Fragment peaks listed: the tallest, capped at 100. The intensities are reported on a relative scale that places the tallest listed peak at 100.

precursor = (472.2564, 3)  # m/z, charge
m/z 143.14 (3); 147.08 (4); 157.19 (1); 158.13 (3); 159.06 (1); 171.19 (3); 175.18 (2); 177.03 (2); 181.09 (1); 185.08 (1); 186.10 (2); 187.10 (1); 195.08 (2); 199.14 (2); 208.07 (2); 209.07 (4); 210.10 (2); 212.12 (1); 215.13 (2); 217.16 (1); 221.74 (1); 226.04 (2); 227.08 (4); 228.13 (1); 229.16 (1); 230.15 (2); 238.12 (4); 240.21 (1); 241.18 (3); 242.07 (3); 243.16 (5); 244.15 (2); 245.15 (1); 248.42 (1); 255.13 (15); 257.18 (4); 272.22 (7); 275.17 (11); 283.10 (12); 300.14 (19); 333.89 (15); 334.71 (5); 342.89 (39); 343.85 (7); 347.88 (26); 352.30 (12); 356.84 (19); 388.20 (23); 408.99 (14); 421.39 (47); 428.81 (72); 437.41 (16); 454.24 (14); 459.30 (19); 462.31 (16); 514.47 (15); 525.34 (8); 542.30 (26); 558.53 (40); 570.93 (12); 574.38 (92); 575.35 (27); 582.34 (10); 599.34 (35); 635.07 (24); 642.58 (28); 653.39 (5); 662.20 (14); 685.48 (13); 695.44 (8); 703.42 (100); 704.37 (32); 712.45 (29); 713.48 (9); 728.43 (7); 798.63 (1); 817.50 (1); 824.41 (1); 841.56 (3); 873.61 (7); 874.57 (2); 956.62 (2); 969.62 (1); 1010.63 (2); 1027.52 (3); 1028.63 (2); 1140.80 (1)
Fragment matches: y6 = 703.42; y6 isotope = 704.37; b5 = 712.45; b5-18^2+ = 347.88; b10^2+ = 635.07; y3 = 388.20; b5^2+ = 356.84; b8^2+ = 514.47; b9^2+ = 570.93; y6^2+ = 352.30; b5 isotope = 713.48; y2-18 = 257.18; y4^2+ = 238.12; y1 = 147.08; b8 = 1027.52
Interpretation: YQKEYVESIKK
Match probability: 70%
Close rivals: YQKEYEVSIKK 5%
The order of two neighbouring residues is in doubt.

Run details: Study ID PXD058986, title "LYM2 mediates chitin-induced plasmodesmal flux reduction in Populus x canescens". Taxonomy: Populus tremula x Populus alba. The sample: strain: INRA 717-1B4; material: leaf; extract: chitin bead affinity pull-down, SDS-PAGE gel slice in-gel tryptic digest. Protein digestion was performed with trypsin. MS/MS acquired on LTQ Orbitrap Velos. Fragment masses are of low resolution, good to about 0.5 m/z.